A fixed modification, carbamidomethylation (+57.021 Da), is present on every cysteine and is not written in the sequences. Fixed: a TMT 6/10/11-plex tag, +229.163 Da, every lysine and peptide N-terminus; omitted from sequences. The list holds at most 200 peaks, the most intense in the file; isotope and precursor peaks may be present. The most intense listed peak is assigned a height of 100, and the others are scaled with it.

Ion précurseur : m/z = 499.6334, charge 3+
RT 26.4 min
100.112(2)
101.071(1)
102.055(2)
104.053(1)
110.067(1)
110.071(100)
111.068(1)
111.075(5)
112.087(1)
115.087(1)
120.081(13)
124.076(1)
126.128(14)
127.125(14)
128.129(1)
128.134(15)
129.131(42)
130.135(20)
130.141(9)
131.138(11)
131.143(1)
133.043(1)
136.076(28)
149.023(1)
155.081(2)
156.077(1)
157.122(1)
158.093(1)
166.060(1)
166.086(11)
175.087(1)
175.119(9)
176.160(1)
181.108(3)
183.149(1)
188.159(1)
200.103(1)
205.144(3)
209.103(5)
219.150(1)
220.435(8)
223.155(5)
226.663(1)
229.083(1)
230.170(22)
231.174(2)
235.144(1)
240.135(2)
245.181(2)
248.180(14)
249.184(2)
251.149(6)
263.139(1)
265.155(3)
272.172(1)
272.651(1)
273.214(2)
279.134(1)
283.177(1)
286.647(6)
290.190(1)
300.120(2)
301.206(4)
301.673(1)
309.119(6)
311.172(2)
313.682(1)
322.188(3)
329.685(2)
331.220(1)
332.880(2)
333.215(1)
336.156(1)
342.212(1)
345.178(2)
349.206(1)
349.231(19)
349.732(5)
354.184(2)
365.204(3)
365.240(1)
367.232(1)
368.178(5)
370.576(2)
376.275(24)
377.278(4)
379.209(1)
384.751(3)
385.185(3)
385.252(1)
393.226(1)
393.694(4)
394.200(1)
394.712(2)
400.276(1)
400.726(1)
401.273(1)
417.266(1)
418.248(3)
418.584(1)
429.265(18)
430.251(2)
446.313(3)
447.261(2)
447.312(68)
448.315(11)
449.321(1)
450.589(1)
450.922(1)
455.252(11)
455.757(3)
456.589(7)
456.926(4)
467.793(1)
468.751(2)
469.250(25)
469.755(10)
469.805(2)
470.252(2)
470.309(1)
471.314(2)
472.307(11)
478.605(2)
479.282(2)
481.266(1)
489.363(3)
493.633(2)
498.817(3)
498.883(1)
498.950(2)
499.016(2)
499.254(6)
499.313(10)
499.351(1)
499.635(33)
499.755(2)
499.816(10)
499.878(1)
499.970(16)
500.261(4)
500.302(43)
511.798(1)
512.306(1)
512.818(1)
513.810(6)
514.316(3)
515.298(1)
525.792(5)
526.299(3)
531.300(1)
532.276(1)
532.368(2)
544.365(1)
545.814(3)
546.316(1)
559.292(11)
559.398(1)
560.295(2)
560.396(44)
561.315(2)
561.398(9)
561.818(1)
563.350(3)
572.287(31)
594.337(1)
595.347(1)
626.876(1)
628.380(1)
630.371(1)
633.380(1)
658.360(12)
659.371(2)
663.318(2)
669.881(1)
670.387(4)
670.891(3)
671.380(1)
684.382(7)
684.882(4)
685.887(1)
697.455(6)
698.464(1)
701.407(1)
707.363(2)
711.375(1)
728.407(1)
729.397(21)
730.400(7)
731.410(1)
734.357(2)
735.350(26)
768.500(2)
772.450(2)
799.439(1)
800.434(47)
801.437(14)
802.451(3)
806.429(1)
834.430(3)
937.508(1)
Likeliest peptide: AEEVAAHLAK
Probability: 0.99
PTMs: only the fixed ones
Formula: C61[13C]8H115N15[15N]2O19
Calculated monoisotopic mass: 1495.8764 Da
Bonds covered: 9 of 9
Source protein: Electron transfer flavoprotein subunit beta (DQK91_00990, A0A6P1ZL71)
Taxon: Oceanidesulfovibrio marinus
Ions assigned: [(102.055, "Imm-E"), (110.071, "Imm-H"), (111.075, "Imm-H M+1"), (126.128, "tag reporter"), (127.125, "tag reporter"), (128.129, "tag reporter"), (128.134, "tag reporter"), (129.131, "tag reporter"), (130.135, "tag reporter"), (130.141, "tag reporter"), (131.138, "tag reporter"), (131.143, "tag reporter"), (181.108, "int(AH-CO)"), (209.103, "int(AH)"), (223.155, "int(HL-CO)"), (230.170, "cleaved tag"), (231.174, "cleaved tag M+1"), (251.149, "int(HL)"), (273.214, "a1+"), (301.206, "b1+"), (322.188, "int(AHL)"), (349.231, "y4++"), (349.732, "y4++ M+1"), (376.275, "y1+"), (377.278, "y1+ M+1"), (379.209, "int(VAAH)"), (384.751, "y5++"), (385.252, "y5++ M+1"), (393.226, "int(AAHL)"), (430.251, "b2+"), (447.312, "y2+"), (448.315, "y2+ M+1"), (449.321, "y2+ M+2"), (469.250, "b7++"), (469.755, "b7++ M+1"), (469.805, "y7++"), (470.252, "b7++ M+2"), (470.309, "y7++ M+1"), (493.633, "precursor-H2O+++"), (499.635, "precursor+++"), (525.792, "b8++"), (531.300, "a3+"), (559.292, "b3+"), (560.295, "b3+ M+1"), (560.396, "y3+"), (561.315, "b9++"), (561.398, "y3+ M+1"), (561.818, "b9++ M+1"), (658.360, "b4+"), (697.455, "y4+"), (698.464, "y4+ M+1"), (701.407, "a5+"), (729.397, "b5+"), (730.400, "b5+ M+1"), (731.410, "b5+ M+2"), (800.434, "b6+"), (801.437, "b6+ M+1")]

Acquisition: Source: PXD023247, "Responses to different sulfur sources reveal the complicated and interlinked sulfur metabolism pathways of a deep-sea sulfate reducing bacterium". The origin of the sample is Oceanidesulfovibrio marinus. Sample conditions: run type: fraction series; strain: CS1; material: cells. Proteolysis: trypsin. Tandem mass spectra were obtained on Q Exactive Plus by means of HCD fragmentation.